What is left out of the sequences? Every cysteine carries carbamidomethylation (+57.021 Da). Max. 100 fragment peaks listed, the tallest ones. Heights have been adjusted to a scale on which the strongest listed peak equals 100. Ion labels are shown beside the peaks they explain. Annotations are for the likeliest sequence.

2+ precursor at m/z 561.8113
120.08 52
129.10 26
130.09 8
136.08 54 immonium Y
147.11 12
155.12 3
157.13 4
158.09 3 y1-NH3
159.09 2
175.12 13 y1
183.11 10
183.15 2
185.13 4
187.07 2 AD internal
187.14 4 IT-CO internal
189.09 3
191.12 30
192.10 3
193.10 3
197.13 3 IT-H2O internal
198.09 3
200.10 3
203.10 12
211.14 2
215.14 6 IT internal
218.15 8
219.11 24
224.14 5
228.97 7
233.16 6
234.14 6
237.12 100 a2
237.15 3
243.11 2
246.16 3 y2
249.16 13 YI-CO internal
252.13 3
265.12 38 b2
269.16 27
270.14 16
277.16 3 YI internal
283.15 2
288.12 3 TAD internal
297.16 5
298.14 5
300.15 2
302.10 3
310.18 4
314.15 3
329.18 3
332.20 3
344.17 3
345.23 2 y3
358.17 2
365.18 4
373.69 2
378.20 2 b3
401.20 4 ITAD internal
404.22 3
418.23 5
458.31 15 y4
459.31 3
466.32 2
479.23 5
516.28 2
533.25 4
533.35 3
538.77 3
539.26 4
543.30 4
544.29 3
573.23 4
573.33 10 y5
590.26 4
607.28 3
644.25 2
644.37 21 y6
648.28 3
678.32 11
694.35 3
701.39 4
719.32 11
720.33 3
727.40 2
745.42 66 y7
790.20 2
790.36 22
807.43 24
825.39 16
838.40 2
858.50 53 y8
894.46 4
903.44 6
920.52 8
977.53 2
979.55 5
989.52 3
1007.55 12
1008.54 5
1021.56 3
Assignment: TYITADIVAR [99%]
Modifications: none
Elemental formula: C50H83N13O16
Calculated monoisotopic mass: 1121.6081 Da
Precursor error: -0.0 ppm
Bond coverage: 8 of 9
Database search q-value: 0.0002
Residues whose order the peaks leave open: T1-Y2

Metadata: Digestion of the proteins employed trypsin. Spectra from Orbitrap Exploris 480, fragmentation method HCD.